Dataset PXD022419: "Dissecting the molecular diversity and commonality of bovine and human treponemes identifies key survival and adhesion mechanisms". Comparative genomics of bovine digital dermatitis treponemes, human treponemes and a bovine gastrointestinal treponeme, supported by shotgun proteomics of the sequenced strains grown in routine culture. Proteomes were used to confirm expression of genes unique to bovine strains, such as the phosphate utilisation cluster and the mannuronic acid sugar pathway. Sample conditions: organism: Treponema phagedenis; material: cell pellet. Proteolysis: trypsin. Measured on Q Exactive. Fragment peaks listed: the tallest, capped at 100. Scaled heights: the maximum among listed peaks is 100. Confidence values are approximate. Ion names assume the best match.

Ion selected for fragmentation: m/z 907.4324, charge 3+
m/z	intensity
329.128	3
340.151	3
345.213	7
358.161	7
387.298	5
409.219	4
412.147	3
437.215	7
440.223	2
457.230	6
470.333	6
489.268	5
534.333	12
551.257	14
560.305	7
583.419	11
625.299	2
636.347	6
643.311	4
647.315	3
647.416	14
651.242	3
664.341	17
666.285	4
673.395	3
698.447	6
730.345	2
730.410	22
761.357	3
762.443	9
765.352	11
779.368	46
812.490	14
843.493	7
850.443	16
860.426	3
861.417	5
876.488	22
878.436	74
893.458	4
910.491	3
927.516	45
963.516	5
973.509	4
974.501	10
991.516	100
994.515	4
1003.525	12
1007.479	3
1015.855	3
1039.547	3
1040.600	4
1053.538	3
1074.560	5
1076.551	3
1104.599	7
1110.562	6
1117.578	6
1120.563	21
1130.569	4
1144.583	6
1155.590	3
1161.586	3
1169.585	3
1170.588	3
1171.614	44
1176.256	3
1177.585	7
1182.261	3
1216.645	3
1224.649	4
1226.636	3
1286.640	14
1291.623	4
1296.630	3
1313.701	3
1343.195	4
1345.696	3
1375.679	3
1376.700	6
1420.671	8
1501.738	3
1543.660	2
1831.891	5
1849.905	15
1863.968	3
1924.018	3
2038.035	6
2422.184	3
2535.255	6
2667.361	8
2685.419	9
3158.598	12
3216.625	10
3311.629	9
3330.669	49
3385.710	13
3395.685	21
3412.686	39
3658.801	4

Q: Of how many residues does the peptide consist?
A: The peptide is 25 residues long.

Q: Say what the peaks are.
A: 1171.614 y12 | 730.410 y8 | 1286.640 y13 | 1003.525 y10 | 345.213 y3 | 560.305 y6 | 843.493 y9 | 358.161 b3 | 457.230 b4 | 489.268 y5 | 1074.560 y11 | 643.311 b5 | 673.395 y7 | 340.151 b3-18 | 625.299 b5-18 | 730.345 b6

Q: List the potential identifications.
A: {"EVEVWSFDDIDVDPAC(cam)IGLAGSPTK": "very strong"}

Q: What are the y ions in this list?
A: y3, y5, y6, y7, y8, y9, y10, y11, y12 and y13.